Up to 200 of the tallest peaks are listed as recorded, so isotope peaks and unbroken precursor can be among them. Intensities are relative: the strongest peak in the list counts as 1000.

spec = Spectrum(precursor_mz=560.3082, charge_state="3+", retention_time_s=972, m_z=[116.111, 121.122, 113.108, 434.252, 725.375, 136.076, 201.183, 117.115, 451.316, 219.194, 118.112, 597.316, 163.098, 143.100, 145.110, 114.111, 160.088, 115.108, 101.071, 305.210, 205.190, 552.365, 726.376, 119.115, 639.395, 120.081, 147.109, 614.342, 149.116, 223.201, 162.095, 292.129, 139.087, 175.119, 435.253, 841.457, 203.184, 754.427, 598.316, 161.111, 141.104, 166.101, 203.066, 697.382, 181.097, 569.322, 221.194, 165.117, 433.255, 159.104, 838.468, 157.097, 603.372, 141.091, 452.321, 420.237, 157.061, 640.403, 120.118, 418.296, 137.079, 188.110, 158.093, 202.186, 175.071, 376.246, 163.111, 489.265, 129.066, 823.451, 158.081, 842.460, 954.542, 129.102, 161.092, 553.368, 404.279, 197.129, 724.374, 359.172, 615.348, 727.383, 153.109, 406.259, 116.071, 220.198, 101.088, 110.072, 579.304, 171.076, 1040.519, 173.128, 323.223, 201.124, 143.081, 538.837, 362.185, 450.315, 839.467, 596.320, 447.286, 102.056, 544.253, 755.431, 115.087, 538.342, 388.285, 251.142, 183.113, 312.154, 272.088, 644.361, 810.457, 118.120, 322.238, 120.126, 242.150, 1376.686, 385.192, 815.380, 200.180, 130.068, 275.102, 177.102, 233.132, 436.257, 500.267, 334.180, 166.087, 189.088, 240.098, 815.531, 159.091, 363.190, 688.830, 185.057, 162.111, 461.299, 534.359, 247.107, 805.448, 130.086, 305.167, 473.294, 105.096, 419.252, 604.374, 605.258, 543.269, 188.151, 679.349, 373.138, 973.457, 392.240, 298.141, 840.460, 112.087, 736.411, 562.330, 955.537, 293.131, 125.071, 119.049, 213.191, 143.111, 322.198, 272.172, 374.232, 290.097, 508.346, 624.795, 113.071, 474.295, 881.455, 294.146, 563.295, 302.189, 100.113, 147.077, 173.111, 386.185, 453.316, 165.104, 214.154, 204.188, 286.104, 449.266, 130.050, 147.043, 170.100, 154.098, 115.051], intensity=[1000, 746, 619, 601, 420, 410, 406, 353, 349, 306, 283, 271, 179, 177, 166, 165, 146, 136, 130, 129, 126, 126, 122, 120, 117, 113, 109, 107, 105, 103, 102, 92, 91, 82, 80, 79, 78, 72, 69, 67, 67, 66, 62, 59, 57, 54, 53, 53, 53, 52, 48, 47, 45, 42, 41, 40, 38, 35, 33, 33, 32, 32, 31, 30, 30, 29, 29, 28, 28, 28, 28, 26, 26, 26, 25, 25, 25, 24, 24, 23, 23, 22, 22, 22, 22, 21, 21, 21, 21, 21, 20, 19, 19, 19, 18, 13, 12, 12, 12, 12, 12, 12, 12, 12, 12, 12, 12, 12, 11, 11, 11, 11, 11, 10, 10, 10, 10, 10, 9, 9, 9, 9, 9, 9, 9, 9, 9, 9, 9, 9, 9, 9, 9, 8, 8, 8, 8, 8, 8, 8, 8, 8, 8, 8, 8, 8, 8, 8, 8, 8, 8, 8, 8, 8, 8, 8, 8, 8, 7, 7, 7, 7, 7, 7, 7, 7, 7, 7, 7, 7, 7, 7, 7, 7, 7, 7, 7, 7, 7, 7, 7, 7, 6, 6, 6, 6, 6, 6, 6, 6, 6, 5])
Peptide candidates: {"[iTRAQ8plex]-EYQLSDSTK[iTRAQ8plex]": "99%"}
Formula: C59[13C]14H119N17[15N]2O25; Precursor mass error: -0.4 ppm; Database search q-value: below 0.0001; Measured neutral mass: 1677.903 Da; Residues the ladder does not order: none
Matched peaks:
101.071	Imm-Q
102.056	Imm-E
113.108	reporter ion
114.111	reporter ion
115.108	reporter ion
116.111	reporter ion
117.115	reporter ion
118.112	reporter ion
118.120	reporter ion
119.115	reporter ion
120.118	reporter ion
121.122	reporter ion
136.076	Imm-Y
137.079	Imm-Y isotope
272.088	int(SDS-H2O)
290.097	int(SDS)
305.210	tag ion
406.259	a1
434.252	b1
435.253	b1 isotope
436.257	b1 2nd isotope
451.316	y1
452.321	y1 isotope
534.359	y2-H2O
552.365	y2
553.368	y2 isotope
569.322	a2
579.304	b2-H2O
597.316	b2
598.316	b2 isotope
639.395	y3
640.403	y3 isotope
697.382	a3
725.375	b3
726.376	b3 isotope
727.383	b3 2nd isotope
736.411	y4-H2O
754.427	y4
755.431	y4 isotope
823.451	y5-H2O
838.468	b4
839.467	b4 isotope
841.457	y5
842.460	y5 isotope
954.542	y6
955.537	y6 isotope
1040.519	b6

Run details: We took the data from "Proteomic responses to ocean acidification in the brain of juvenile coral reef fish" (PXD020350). The biological source of the sample is Acanthochromis polyacanthus. Recorded for this sample: material: whole brain; time: juvenile, 5 weeks old; extract: protein, tryptic peptides, SCX fractionated; mixed channels: control and elevated CO2 (short-term, long-term, inter-generational) for sensitive and tolerant parental phenotypes. Enzyme: trypsin. Source instrument: Q Exactive HF.